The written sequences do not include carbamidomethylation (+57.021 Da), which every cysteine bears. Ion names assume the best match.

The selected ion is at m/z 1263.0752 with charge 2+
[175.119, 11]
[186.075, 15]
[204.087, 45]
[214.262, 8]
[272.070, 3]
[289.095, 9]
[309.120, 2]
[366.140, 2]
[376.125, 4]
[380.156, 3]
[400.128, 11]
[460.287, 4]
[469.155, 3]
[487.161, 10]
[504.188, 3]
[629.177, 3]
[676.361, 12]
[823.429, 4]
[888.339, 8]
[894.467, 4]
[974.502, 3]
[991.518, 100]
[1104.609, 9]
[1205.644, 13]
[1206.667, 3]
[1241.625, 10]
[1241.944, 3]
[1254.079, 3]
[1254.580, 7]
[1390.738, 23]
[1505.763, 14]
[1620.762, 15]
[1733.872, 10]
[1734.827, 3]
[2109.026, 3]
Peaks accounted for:
175.119,y1
460.287,y4
676.361,y6
823.429,y7
894.467,y8
991.518,y9
1104.609,y10
1205.644,y11
1390.738,y13
1505.763,y14
1620.762,y15
1733.872,y16
289.095,b2
504.188,b4
974.502,y9-17
272.070,b2-17
400.128,b3-17
487.161,b4-17
888.339,b7-17
1254.079,p-18^2
1254.580,p-17^2
376.125,int. CQS
Proposed peptides:
1. QCQSCQLDN(deam)GQTIPAFSEATLR: high, 99%
PTMs: deamidation on N9
Formula: C103H165N31O39S2
Calculated monoisotopic mass: 2524.1322 Da
Error: +1.4 ppm
Intensity explained: 73%
Protein match: Uncharacterized protein (DPMN_031324, A0A9D4RH80)
Residues: 623-644
Organism: Dreissena polymorpha
Measured neutral mass: 2524.136 Da

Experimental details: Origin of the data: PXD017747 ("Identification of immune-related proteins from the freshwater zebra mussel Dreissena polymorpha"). The sample comes from Dreissena polymorpha. The proteins underwent trypsin digestion. MS used: Q Exactive HF.